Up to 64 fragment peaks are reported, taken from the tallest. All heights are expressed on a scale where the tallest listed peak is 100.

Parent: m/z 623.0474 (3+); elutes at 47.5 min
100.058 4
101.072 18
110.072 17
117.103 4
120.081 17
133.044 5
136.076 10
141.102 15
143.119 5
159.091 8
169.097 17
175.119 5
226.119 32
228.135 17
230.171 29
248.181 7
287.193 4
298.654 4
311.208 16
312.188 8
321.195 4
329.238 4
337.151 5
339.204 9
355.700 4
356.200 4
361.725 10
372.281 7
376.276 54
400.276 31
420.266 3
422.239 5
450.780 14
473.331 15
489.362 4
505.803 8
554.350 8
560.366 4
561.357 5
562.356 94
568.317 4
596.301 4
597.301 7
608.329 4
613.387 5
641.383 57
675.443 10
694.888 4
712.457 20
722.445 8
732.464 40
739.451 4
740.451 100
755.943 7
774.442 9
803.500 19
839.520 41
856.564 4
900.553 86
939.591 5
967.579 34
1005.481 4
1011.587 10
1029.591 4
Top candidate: (tmt)-GLPGSVVQPAGIWK(tmt) [99%]
Molecular formula: C82[13C]8H145N19[15N]2O21
Explained intensity: 77%
Bonds covered: 12 of 13
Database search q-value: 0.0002
Matched peaks:
100.058 4 ?
101.072 18 immonium Q
110.072 17 ?
117.103 4 ?
120.081 17 ?
133.044 5 ?
136.076 10 ?
141.102 15 PA-CO internal
143.119 5 ?
159.091 8 immonium W
169.097 17 PA internal
175.119 5 ?
226.119 32 QP internal
228.135 17 VQ internal
230.171 29 tag ion
248.181 7 ?
287.193 4 b1
298.654 4 ?
311.208 16 ?
312.188 8 ?
321.195 4 ?
329.238 4 ?
337.151 5 ?
339.204 9 PAGI internal
355.700 4 ?
356.200 4 ?
361.725 10 ?
372.281 7 a2
376.276 54 y1
400.276 31 b2
420.266 3 ?
422.239 5 ?
450.780 14 y6 2+
473.331 15 ?
489.362 4 ?
505.803 8 ?
554.350 8 b4
560.366 4 ?
561.357 5 ?
562.356 94 y2
568.317 4 ?
596.301 4 ?
597.301 7 ?
608.329 4 ?
613.387 5 a5
641.383 57 b5
675.443 10 y3
694.888 4 ?
712.457 20 a6
722.445 8 b6-H2O
732.464 40 y4
739.451 4 ?
740.451 100 b6
755.943 7 ?
774.442 9 ?
803.500 19 y5
839.520 41 b7
856.564 4 ?
900.553 86 y6
939.591 5 ?
967.579 34 b8
1005.481 4 ?
1011.587 10 y7-NH3
1029.591 4 ?

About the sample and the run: Sample origin: Rattus norvegicus. Sample conditions: material: adenohypophysis; multiplexed conditions: negative control and GnRH (gonadorelin) treated. Proteins were subjected to digestion with trypsin. Fragmentation: HCD; instrument: Q Exactive HF.